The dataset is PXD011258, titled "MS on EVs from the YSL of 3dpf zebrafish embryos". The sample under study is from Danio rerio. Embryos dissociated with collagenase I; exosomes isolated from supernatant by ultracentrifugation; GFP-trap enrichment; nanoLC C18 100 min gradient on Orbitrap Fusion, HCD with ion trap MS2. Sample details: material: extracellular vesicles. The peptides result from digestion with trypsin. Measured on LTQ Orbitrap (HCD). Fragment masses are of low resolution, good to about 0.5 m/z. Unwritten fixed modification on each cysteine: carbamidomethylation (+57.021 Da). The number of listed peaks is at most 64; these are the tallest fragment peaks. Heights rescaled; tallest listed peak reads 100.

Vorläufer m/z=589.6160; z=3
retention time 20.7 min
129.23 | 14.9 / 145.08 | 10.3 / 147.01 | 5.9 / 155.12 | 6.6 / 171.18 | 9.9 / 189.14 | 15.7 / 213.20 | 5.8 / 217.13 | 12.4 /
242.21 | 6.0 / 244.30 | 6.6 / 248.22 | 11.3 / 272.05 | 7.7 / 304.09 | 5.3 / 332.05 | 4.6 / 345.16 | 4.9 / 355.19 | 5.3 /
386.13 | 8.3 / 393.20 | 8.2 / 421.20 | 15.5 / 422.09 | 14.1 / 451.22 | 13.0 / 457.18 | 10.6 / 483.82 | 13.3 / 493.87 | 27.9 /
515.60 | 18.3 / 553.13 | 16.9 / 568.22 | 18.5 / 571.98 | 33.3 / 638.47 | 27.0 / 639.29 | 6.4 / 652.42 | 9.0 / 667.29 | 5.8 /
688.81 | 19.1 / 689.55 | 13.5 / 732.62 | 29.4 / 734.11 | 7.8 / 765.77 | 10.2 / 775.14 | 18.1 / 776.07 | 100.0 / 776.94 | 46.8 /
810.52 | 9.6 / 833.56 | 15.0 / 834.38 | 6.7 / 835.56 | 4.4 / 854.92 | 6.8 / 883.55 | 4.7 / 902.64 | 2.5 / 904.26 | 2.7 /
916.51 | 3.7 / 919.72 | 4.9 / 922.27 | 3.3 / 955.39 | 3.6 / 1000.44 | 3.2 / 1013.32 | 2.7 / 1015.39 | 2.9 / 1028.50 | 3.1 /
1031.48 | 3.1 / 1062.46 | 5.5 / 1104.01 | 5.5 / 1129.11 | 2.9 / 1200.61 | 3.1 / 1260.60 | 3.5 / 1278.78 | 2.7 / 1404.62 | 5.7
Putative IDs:
1. TDSSTCSAGRPASQLTK (high, 99%)
Modifications: only the fixed ones | Monoisotopic mass: 1765.8265 Da | Backbone bonds with an ion: 10 of 16 | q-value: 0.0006 | Protein: Uncharacterized protein LOC449685 precursor (im:6908808, Q1RM63) | Protein positions: 151-167 | Species: Danio rerio
Fragment assignments: 129.23 [y1-H2O], 147.01 [y1], 189.14 [a2], 217.13 [b2], 248.22 [y2], 304.09 [b3], 451.22 [y8^2], 638.47 [y12^2], 652.42 [b6], 688.81 [y13^2], 732.62 [y14^2], 776.07 [y15^2], 810.52 [b8 or b16^2], 833.56 [y16^2], 883.55 [y8-NH3], 1028.50 [y10], 1260.60 [b13-H2O]